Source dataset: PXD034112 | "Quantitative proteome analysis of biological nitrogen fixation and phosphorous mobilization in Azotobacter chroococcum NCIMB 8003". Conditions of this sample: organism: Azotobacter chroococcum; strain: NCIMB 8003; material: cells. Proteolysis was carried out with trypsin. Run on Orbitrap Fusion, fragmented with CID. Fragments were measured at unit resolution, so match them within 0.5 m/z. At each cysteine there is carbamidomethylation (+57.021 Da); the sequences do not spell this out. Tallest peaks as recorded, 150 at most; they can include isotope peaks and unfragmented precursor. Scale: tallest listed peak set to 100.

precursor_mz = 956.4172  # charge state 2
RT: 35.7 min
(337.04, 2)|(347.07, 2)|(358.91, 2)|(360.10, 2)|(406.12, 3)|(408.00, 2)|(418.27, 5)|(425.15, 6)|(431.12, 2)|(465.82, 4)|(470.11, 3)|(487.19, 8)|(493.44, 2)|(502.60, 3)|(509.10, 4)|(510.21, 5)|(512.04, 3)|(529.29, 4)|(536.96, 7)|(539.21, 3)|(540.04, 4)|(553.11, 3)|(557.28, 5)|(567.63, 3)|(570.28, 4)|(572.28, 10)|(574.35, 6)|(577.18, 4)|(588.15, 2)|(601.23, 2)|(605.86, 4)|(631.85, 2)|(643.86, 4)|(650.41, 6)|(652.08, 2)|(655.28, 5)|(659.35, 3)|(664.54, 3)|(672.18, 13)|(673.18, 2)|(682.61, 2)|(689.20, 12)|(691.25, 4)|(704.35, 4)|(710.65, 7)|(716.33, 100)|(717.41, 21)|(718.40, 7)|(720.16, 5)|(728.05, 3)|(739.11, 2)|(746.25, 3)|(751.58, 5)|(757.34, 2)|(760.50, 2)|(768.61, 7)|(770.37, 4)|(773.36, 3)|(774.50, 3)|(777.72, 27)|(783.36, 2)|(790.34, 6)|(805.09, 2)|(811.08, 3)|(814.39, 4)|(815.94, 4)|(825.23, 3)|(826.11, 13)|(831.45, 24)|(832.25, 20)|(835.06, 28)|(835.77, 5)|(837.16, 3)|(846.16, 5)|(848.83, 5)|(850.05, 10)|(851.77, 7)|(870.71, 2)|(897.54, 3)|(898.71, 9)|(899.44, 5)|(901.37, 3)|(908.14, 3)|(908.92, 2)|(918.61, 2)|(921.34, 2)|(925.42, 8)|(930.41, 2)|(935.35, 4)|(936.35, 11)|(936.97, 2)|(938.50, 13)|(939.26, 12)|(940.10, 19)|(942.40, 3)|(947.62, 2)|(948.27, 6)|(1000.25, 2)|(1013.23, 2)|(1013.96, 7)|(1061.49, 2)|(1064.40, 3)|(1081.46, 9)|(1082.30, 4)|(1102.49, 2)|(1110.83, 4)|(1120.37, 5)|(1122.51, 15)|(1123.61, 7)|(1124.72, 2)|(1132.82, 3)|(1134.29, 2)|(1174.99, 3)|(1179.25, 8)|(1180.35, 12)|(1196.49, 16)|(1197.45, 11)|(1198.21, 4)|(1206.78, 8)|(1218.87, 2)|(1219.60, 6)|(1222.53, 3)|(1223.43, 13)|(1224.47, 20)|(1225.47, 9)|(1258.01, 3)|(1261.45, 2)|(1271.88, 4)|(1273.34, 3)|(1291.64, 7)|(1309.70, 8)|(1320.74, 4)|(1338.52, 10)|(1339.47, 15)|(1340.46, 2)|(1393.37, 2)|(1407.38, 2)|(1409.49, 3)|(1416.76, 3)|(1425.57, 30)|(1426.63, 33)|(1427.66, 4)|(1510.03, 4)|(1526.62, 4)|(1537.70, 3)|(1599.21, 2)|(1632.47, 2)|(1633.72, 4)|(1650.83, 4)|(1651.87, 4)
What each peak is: 425.15 y3 | 572.28 y4 | 659.35 y5 | 716.33 y6 | 831.45 y7 | 1122.51 y9 | 1223.43 y10 | 1338.52 y11 | 1425.57 y12 | 835.06 y14^2 | 487.19 b4 | 574.35 b5 | 689.20 b6 | 790.34 b7 | 1081.46 b9 | 1196.49 b10 | 942.40 y8-NH3 | 470.11 b4-NH3 | 557.28 b5-NH3 | 672.18 b6-NH3 | 773.36 b7-NH3 | 935.35 b8-H2O | 936.35 b8-NH3 | 1064.40 b9-NH3 | 1633.72 b14-NH3 | 925.42 a8 | 826.11 b14^2 or y14-H2O^2 | 673.18 b6-NH3 iso1 | 717.41 y6 iso1 | 1082.30 b9 iso1 | 1123.61 y9 iso1 | 1197.45 b10 iso1 | 1426.63 y12 iso1
Peptide matches:
* NEDKSDTYQDGSFYSR 0.99
Mods: none; Calculated mass: 1910.7919 Da; Intensity explained: 45%; Cleavages seen: 10 of 15; Precursor neutral mass: 1910.820 Da; Stretches of unproven order: N1-E2, D3-K4, Y8-Q9, Y14-R16